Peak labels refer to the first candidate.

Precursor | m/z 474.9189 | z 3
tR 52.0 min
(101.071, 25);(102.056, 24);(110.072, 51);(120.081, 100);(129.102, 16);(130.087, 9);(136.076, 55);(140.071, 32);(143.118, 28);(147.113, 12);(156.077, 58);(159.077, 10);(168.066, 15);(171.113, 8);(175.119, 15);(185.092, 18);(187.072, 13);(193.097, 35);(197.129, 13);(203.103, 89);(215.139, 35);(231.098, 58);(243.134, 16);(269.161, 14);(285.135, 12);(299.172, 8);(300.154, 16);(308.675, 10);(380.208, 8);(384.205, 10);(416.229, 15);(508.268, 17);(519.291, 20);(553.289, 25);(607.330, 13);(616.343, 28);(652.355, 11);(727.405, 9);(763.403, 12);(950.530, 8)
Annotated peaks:
156.077 → y1 +H
269.161 → y2 +L
416.229 → y3 +F
553.289 → y4 +H
652.355 → y5 +V
950.530 → y8 +GLQ
231.098 → b2 +TE
203.103 → a2
143.118 → internal GL-CO
159.077 → internal EG-CO
171.113 → internal GL
187.072 → internal EG
215.139 → internal EI-CO
243.134 → internal EI
285.135 → internal HF
299.172 → internal GLQ
300.154 → internal IEG
384.205 → internal VHF
101.071 → imm. Q
102.056 → imm. E
110.072 → imm. H
120.081 → imm. F
What it could be:
1. TEIEGLQVHFLH - very high
Modifications: none
Theoretical neutral mass: 1421.7303 Da
Share of listed intensity explained: 65%
Measured neutral mass: 1421.735 Da
Stretches of unproven order: T1-E2, I3-E4, G5-Q7

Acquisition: Cleavage enzyme: trypsin. The experiment used HCD for fragmentation.